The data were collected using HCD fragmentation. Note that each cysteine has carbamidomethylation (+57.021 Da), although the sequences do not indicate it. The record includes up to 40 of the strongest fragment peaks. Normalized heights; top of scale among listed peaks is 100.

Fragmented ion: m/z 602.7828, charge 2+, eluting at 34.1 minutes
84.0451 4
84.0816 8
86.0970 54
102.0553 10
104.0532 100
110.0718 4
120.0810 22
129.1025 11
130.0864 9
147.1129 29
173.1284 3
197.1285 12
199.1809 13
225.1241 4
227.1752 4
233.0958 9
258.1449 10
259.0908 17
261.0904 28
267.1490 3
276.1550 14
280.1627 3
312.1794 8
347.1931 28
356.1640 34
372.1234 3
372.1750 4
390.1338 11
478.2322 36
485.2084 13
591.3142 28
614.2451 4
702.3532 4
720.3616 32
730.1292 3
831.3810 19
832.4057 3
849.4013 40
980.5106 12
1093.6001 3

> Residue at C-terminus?
Lysine, written K.

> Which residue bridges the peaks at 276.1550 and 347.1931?
Between the peaks lies a gap of 71.0381, matching alanine (A), for which the residue mass is 71.0371.

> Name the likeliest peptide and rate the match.
[Gln->pyro-Glu]-QLMEEIMAEK
Estimated probability: 99%

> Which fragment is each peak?
147.1129 = y1, 276.1550 = y2, 347.1931 = y3, 478.2322 = y4, 591.3142 = y5, 720.3616 = y6, 849.4013 = y7, 225.1241 = b2, 356.1640 = b3, 485.2084 = b4, 614.2451 = b5, 129.1025 = y1-H2O, 130.0864 = y1-NH3, 258.1449 = y2-H2O, 702.3532 = y6-H2O, 831.3810 = y7-H2O, 84.0451 = a1, 197.1285 = a2, 233.0958 = int. ME-CO, 259.0908 = int. EE, 261.0904 = int. ME, 372.1234 = int. MEE-H2O, 372.1750 = int. EEI, 390.1338 = int. MEE, 84.0816 = immonium K-NH3, 86.0970 = immonium L/I, 102.0553 = immonium E, 104.0532 = immonium M

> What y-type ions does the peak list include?
y1, y2, y3, y4, y5, y6 and y7.

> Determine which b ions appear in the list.
b2, b3, b4 and b5.

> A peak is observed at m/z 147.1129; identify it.
You are looking at y1 at m/z 147.1129, which corresponds to the last residue (K), charge 1+.

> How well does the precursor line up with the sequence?
Error -0.4 ppm vs. calculated m/z 602.7830.